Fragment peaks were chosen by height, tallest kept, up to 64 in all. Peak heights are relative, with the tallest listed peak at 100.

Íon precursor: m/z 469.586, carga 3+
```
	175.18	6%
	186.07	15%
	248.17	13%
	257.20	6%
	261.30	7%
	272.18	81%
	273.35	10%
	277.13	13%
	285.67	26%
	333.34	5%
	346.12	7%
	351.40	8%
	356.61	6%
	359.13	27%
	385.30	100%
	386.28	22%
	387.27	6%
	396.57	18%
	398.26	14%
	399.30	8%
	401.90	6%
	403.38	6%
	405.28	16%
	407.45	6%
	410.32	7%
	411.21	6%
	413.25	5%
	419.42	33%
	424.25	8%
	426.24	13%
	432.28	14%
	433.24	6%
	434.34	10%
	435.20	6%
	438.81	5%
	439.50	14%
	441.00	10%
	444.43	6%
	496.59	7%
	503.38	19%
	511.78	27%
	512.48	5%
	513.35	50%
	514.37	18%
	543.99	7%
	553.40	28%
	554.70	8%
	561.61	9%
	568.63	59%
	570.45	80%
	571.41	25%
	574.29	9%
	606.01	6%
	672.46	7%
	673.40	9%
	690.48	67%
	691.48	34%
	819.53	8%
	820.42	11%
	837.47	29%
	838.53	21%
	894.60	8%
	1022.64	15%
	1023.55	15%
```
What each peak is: 175.18 is y1, 257.20 is y4++, 261.30 is b2, 272.18 is y2, 285.67 is y5++, 359.13 is y6++, 385.30 is y3, 386.28 is y3 isotope, 410.32 is b6-H2O++, 419.42 is b6++, 432.28 is b3, 433.24 is b3 isotope, 438.81 is b7-H2O++, 511.78 is b8++, 513.35 is y4, 514.37 is y4 isotope, 553.40 is y5-NH3, 568.63 is b9++, 570.45 is y5, 571.41 is y5 isotope, 574.29 is y9++, 672.46 is b5-H2O, 673.40 is b5-NH3, 690.48 is b5, 691.48 is b5 isotope, 820.42 is b6-NH3, 837.47 is b6, 894.60 is b7, 1022.64 is b8
ID: FIK[+43.0058]EEFGQIPR (fairly high, 85%); another sequence or form (very low, 15%)
Molecular formula: C65H99N17O18
Monoisotopic mass: 1405.7354 Da
Backbone bonds with an ion: 8 of 10
Observed mass: 1405.736 Da
Residues the ladder does not order: F1-I2

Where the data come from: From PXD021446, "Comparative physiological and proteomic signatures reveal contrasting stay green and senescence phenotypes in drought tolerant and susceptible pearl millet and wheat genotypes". Species in the dataset: Triticum aestivum and [Pennisetum] glaucum subsp. monodii. Experimental condition: extract: total protein, SDS-PAGE pre-fractionated, in-gel tryptic digest. The protease here was trypsin. Recorded with CID fragmentation (instrument: LTQ Orbitrap Elite). Fragment masses are of low resolution, good to about 0.5 m/z.